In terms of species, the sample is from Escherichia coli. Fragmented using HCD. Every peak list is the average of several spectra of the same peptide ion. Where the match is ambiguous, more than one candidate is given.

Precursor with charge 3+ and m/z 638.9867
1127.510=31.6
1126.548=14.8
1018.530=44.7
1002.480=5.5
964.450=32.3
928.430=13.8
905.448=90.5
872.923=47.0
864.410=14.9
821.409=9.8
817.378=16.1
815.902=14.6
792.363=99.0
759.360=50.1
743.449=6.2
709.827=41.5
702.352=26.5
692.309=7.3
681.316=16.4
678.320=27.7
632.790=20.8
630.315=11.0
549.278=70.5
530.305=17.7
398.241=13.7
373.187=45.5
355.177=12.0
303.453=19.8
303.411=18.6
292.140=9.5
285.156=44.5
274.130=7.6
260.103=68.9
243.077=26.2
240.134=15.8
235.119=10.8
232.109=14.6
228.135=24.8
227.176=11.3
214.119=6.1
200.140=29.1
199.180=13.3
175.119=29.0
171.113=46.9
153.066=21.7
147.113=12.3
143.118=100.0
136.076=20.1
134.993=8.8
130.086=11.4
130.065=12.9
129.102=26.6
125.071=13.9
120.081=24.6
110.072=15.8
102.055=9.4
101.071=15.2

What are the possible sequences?
AVNLVGPHYFDGDNQLR (firm)

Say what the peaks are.
imm(Q) 101.071
imm(H) 110.072
imm(F) 120.081
imm(Y) 136.076
a2 143.118
b2 171.113
y1 175.119
internal-NL-CO 200.140
internal-VN 214.119
internal-NL 228.135
internal-PH 235.119
b3 285.156
internal-GPH 292.140
b4 398.241
y4 530.305
y10 2+ 632.790
y11 2+ 681.316
y6 702.352
y12 2+ 709.827
y13 2+ 759.360
y14 2+ 815.902
y7 817.378
y15-NH3 2+ 864.410
y15 2+ 872.923
y8 964.450
y9 1127.510

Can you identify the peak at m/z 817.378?
The m/z 817.378 peak is y7, meaning the last 7 residues (DGDNQLR), charge 1+.

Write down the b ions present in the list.
b2, b3 and b4.

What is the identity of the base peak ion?
m/z 143.118 is a2: the first 2 residues (AV), charge 1+, minus CO.